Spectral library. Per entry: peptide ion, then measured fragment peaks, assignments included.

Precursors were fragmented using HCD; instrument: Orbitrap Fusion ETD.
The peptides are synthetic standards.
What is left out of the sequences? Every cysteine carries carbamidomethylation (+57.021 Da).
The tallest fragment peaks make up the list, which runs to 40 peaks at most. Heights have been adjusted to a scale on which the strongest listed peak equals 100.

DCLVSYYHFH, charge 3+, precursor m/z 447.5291
• 110.071 — 32.3 <imm(H)>,
• 120.081 — 50.4 <imm(F)>,
• 129.102 — 28.1,
• 133.061 — 100.0,
• 136.076 — 57.8 <imm(Y)>,
• 147.113 — 18.5,
• 156.077 — 27.4 <y1>,
• 159.077 — 21.7,
• 159.113 — 13.7 <int VS-CO>,
• 173.128 — 13.4,
• 185.165 — 81.1 <int LV-CO>,
• 187.108 — 11.3 <int VS>,
• 201.123 — 12.3,
• 213.160 — 21.5 <int LV>,
• 223.107 — 36.3,
• 231.113 — 40.8,
• 246.127 — 19.4,
• 248.070 — 22.2 <a2>,
• 259.038 — 17.7,
• 276.065 — 58.5 <b2>,
• 285.135 — 30.2 <y2-H2O>,
• 298.139 — 13.7,
• 301.130 — 12.9 <int YH>,
• 303.145 — 41.6 <y2>,
• 383.669 — 18.4 <y5++>,
• 419.235 — 22.7,
• 427.184 — 50.3 <y6++>,
• 440.203 — 41.8 <y3>,
• 464.192 — 13.4 <int YYH>,
• 476.718 — 27.3 <y7++>,
• 524.755 — 10.8,
• 533.762 — 29.9,
• 551.226 — 26.4 <int SYYH>,
• 603.265 — 50.2 <y4>,
• 670.301 — 11.4,
• 689.384 — 10.9,
• 698.293 — 33.9,
• 766.329 — 30.5 <y5>,
• 853.362 — 96.6 <y6>,
• 952.432 — 11.3 <y7>
Confidence: near certain, 99%

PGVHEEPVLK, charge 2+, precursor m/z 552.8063
• 110.071 — 19.8 <imm(H)>,
• 129.102 — 52.4 <y1-H2O>,
• 130.086 — 28.7 <y1-NH3>,
• 147.113 — 75.4 <y1>,
• 155.081 — 44.4 <b2>,
• 175.119 — 9.5,
• 242.187 — 10.2 <y2-H2O>,
• 244.093 — 12.0,
• 254.149 — 29.3 <b3>,
• 260.196 — 62.8 <y2>,
• 363.213 — 18.1 <a4>,
• 373.677 — 57.4 <b7++>,
• 391.208 — 29.2 <b4>,
• 396.152 — 10.2 <int HEE>,
• 409.213 — 31.1,
• 423.210 — 26.1 <b8++>,
• 426.234 — 85.7 <y7++>,
• 434.218 — 13.1,
• 456.318 — 47.3 <y4>,
• 475.769 — 29.9 <y8++>,
• 504.279 — 52.9 <y9++>,
• 520.250 — 22.0 <b5>,
• 543.756 — 20.4,
• 543.803 — 26.5 <prec-H2O++>,
• 544.242 — 15.7,
• 563.259 — 19.6,
• 585.361 — 14.8 <y5>,
• 592.274 — 9.4,
• 649.293 — 62.0 <b6>,
• 676.348 — 20.5,
• 705.361 — 9.6,
• 714.403 — 55.7 <y6>,
• 715.416 — 11.2 <y6 13C>,
• 746.338 — 12.6,
• 817.417 — 12.4 <a8>,
• 845.414 — 100.0 <b8>,
• 851.460 — 71.5 <y7>,
• 861.413 — 24.4,
• 958.498 — 52.7 <b9>,
• 1007.561 — 14.9
Confidence: near certain, 99%